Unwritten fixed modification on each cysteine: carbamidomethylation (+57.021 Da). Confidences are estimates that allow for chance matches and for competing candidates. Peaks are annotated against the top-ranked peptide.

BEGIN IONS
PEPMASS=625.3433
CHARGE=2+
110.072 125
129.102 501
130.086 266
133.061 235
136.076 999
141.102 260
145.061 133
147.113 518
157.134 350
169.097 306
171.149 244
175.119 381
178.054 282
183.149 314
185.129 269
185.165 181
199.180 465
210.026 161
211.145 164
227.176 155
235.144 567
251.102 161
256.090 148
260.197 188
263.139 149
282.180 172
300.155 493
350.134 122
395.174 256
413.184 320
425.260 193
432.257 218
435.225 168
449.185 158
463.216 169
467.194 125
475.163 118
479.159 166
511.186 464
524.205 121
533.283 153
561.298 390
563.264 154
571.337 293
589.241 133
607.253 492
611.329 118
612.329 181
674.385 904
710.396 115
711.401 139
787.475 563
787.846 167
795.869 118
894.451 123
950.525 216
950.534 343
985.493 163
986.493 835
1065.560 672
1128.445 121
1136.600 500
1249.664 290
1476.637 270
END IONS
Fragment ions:
  175.12 y1+
  432.26 y3+
  561.30 y4+
  674.39 y5+
  787.48 y6+
  950.53 y7+
  1065.56 y8+
  533.28 y8++
  1136.60 y9+
  185.13 b2+
  300.16 b3+
  463.22 b4+
  157.13 a2+
  435.23 a4+
  350.13 ADY internal
  136.08 imm. Y
Top hit: LADYLIEKER
Confidence in the match: secure
Runners-up: nothing close
Modifications: none
Calculated mass: 1248.6714 Da
Precursor error: +0.5 ppm
Cleavages seen: 8 of 9
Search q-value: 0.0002
Measured neutral mass: 1248.672 Da
Residues whose order the peaks leave open: K8-E9

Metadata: The proteins were cleaved with trypsin. Fragment m/z values are singly charged equivalents where a charge could be assigned, and as recorded otherwise.